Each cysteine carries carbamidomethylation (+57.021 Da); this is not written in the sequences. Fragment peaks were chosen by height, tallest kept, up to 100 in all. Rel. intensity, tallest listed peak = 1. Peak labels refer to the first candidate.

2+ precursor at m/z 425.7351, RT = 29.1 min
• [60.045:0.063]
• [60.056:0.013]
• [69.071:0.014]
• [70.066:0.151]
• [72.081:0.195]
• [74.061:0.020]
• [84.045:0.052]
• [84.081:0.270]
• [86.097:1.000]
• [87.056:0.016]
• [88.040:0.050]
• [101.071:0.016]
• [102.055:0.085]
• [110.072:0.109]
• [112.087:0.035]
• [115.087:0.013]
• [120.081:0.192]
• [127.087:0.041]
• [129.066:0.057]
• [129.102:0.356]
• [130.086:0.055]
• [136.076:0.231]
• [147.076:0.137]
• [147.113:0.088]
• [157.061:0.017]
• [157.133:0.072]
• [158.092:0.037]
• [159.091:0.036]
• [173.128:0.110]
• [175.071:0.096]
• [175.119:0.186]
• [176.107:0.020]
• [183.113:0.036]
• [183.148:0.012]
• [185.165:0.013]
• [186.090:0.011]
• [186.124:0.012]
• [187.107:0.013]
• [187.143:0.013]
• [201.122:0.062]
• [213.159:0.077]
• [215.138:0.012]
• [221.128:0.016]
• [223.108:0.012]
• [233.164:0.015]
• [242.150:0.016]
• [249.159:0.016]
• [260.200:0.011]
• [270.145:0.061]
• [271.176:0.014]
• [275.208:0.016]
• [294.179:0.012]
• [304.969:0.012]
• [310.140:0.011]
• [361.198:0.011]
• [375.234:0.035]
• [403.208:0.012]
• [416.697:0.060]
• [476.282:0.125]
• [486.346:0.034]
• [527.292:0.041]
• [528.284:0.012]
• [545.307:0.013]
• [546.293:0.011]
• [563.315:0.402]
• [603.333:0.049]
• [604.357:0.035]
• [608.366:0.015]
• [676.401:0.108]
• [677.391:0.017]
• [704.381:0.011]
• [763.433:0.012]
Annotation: a1 (60.045); imm T (74.061); imm L/I (86.097); imm R-NH3 (112.087); a2 (147.076); b2-H2O (157.061); y1-NH3 (158.092); internal SL-CO (173.128); b2 (175.071); y1 (175.119); internal SL-H2O (183.113); internal SL (201.122); b3-H2O (270.145); y2-NH3 (271.176); y3 (375.234); y4 (476.282); y5-H2O (545.307); y5-NH3 (546.293); y5 (563.315); y6 (676.401); y7 (763.433)
Call: SSLSTSLR
Confidence in the match: 99%
Mods: none
Calculated mass: 849.4556 Da
Mass error: +0.1 ppm
Stretches of unproven order: S6-L7

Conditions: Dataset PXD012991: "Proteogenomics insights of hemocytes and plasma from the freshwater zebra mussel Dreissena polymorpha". Origin (species): Dreissena polymorpha. enzyme=trypsin. Spectra from Q Exactive.